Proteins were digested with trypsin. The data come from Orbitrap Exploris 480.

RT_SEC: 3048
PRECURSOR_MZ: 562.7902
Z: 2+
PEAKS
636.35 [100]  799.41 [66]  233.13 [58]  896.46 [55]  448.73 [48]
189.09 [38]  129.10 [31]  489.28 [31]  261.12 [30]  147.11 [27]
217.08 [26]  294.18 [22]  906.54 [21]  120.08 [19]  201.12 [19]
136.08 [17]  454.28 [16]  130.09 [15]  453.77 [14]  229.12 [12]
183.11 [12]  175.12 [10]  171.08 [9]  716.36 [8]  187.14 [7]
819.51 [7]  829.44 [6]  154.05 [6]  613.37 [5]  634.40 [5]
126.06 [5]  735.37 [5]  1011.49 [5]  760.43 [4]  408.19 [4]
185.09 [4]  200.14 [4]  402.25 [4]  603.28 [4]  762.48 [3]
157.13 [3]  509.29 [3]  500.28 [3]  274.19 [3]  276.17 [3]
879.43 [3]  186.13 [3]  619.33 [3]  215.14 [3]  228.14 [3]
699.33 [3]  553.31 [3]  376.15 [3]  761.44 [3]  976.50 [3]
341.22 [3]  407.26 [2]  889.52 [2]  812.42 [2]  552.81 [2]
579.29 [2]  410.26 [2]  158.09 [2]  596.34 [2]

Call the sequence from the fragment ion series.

With a charge of 2+, the precursor at m/z 562.7902 amounts to 1123.566 Da as a neutral molecule.

The y ladder begins at 19.018 (water plus a proton) and is read from the C-terminus:
y1 175.12: +156.10 = R
y2 274.19: +99.07 = V
y3 402.25: +128.06 = Q
y4 489.28: +87.03 = S
y5 636.35: +147.07 = F
y6 799.41: +163.06 = Y
y7 896.46: +97.05 = P
y8 1011.49: +115.03 = D
Mass difference, last y ion to MH+: 113.08 = L/I

The matched peptide reads LDPYFSQVR and has a calculated mass of 1123.566 Da. Telling L from I takes more than these masses.

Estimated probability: 0.99
Peak labels:
- 636.35: y5
- 799.41: y6
- 233.13: internal PY-CO
- 896.46: y7
- 448.73: y7²⁺
- 489.28: y4
- 261.12: internal PY
- 120.08: Imm-F
- 201.12: a2
- 136.08: Imm-Y
- 229.12: b2
- 175.12: y1
- 1011.49: y8
- 408.19: internal PYF
- 200.14: internal QV-CO
- 402.25: y3
- 274.19: y2
- 879.43: y7-NH3
- 228.14: internal QV
- 376.15: internal DPY
- 158.09: y1-NH3